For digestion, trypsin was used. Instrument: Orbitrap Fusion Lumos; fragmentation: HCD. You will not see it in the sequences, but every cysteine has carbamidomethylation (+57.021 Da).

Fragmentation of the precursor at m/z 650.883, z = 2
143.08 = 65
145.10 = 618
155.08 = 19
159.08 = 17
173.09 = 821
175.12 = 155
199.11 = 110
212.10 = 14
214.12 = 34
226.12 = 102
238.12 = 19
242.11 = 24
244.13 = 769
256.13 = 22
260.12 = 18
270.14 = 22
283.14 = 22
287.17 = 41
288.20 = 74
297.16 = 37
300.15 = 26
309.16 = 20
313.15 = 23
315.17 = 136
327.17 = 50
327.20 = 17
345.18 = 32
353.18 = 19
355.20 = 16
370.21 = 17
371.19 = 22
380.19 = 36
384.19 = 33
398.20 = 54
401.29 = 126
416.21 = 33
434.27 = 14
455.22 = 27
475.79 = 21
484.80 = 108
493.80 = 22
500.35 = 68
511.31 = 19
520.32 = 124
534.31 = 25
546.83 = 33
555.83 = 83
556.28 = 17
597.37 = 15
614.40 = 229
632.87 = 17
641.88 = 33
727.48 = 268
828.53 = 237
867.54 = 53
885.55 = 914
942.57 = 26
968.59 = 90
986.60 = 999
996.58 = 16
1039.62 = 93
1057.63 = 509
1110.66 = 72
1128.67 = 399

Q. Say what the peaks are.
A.
- 175.12: y1
- 288.20: y2
- 401.29: y3
- 500.35: y4
- 614.40: y5
- 727.48: y6
- 828.53: y7
- 885.55: y8
- 986.60: y9
- 493.80: y9^2+
- 1057.63: y10
- 1128.67: y11
- 173.09: b2
- 244.13: b3
- 315.17: b4
- 416.21: b5
- 597.37: y5-17
- 867.54: y8-18
- 434.27: y8-18^2+
- 968.59: y9-18
- 484.80: y9-18^2+
- 1039.62: y10-18
- 520.32: y10-18^2+
- 1110.66: y11-18
- 555.83: y11-18^2+
- 155.08: b2-18
- 226.12: b3-18
- 297.16: b4-18
- 398.20: b5-18
- 455.22: b6-18
- 556.28: b7-18
- 145.10: a2
- 287.17: a4
- 641.88: precursor-18^2+
- 143.08: int(AA)
- 159.08: int(TG)
- 214.12: int(NV)
- 242.11: int(TGT-18)
- 260.12: int(TGT)
- 327.20: int(LNV)

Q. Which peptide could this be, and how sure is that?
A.
1. TAAATGTLNVLLR 99%

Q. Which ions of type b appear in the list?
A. b2, b3, b4 and b5.

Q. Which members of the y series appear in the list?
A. y1, y2, y3, y4, y5, y6, y7, y8, y9, y10 and y11.

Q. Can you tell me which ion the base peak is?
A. Ion y9 is the peak at m/z 986.60: the last 9 residues (TGTLNVLLR), charge 1+.

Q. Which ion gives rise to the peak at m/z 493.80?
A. What appears at m/z 493.80 is y9^2+, namely the last 9 residues (TGTLNVLLR), charge 2+.